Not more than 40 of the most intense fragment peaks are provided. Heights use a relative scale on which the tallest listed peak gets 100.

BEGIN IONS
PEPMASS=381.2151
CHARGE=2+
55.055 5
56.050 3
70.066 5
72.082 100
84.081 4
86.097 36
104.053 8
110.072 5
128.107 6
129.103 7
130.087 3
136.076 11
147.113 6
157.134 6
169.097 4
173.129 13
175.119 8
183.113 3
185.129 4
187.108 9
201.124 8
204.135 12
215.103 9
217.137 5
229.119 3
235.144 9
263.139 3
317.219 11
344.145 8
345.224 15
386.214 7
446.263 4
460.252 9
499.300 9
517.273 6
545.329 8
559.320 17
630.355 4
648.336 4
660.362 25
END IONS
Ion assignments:
mz,ion
72.082,V immonium
84.081,K-NH3 immonium
86.097,L/I immonium
129.103,y1-H2O
130.087,y1-NH3
147.113,y1
187.108,a2
201.124,int(VE-CO)
204.135,y2
215.103,b2
229.119,int(VE)
317.219,y3
344.145,int(DVE)
446.263,y4
545.329,y5
660.362,y6
Call: VDVEIGK with an M+2 precursor
ID confidence: strong, 90%
Could also be: none in contention
Mods: none | Chemical formula: C33H58N8O12 | Theoretical neutral mass: 758.4174 Da | Share of listed intensity explained: 60% | Cleavages seen: 6 of 6 | Residues the ladder does not order: none

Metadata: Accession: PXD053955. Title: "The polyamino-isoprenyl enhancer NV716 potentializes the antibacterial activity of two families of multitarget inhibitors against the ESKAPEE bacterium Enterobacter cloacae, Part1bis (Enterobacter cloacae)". The biological material was derived from Enterobacter cloacae. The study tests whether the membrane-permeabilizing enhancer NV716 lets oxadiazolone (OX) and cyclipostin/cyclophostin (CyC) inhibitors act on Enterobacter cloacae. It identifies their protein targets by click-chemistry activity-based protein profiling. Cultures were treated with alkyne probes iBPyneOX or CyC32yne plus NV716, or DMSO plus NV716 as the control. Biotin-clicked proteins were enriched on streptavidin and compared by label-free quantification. Sample details: strain: ATCC 23355; material: cell lysate; extract: streptavidin enrichment of click-labelled proteins. Cleaved with trypsin. Instrument of acquisition: Q Exactive Plus. The software merged each recognised isotope cluster into one peak at charge 1.